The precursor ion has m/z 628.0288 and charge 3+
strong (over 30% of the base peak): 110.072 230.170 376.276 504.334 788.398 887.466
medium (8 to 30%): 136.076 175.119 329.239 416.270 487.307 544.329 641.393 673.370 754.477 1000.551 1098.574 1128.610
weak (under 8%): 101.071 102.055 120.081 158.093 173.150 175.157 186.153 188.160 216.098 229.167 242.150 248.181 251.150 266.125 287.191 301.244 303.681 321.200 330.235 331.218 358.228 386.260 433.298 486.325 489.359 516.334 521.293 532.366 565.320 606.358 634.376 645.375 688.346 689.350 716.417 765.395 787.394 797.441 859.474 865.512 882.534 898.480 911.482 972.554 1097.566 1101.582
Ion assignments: y1 (376.276); y2 (504.334); y3 (641.393); y3++ (321.200); y4 (754.477); y5 (882.534); b1 (329.239); b2 (416.270); b3 (544.329); b4 (673.370); b5 (788.398); b6 (887.466); b7 (1000.551); b8 (1128.610); y2-H2O (486.325); y2-NH3 (487.307); y5-NH3 (865.512); a1 (301.244); a3 (516.334); a4 (645.375); a6 (859.474); a7 (972.554); internal-SQ (216.098); internal-LQ (242.150); internal-LH (251.150); internal-HQ (266.125); Q immonium (101.071); E immonium (102.055); H immonium (110.072); intact tag (230.170)
Best hit: [TMT6plex]-VSQEDVLQLHQK[TMT6plex] (secure, 99%)
Calculated monoisotopic mass: 1881.0726 Da
Precursor error: -4.2 ppm
Bond coverage: 11 of 11
Protein's organism: Danio rerio
Observed mass: 1881.065 Da
Residues the ladder does not order: none

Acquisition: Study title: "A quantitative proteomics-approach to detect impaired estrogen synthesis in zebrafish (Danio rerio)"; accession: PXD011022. Origin (species): Danio rerio. Conditions of this sample: material: testis; time: 21 days exposure. Proteolysis: trypsin. For these measurements the instrument was Q Exactive.